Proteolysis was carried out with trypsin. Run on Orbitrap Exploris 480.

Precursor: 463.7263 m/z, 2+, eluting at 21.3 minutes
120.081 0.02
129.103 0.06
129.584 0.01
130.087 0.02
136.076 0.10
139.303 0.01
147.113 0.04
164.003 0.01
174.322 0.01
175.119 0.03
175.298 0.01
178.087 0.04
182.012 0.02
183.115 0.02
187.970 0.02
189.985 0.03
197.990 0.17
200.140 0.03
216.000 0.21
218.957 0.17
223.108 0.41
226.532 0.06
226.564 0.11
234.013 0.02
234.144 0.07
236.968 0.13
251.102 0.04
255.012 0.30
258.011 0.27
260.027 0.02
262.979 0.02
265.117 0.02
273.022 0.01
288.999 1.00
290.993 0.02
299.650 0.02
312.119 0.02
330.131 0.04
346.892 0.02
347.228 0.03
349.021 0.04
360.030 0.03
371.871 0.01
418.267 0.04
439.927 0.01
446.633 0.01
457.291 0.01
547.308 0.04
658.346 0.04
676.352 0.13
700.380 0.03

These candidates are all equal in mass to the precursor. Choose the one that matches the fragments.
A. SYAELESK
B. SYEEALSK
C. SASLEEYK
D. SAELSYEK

B fits best.

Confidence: high, 99%
Peak labels: 147.11 y1 | 234.14 y2 | 347.23 y3 | 418.27 y4 | 547.31 y5 | 676.35 y6 | 251.10 b2 | 129.10 y1-H2O | 130.09 y1-NH3 | 658.35 y6-H2O | 223.11 a2 | 312.12 internal EEA-H2O | 330.13 internal EEA | 136.08 imm(Y)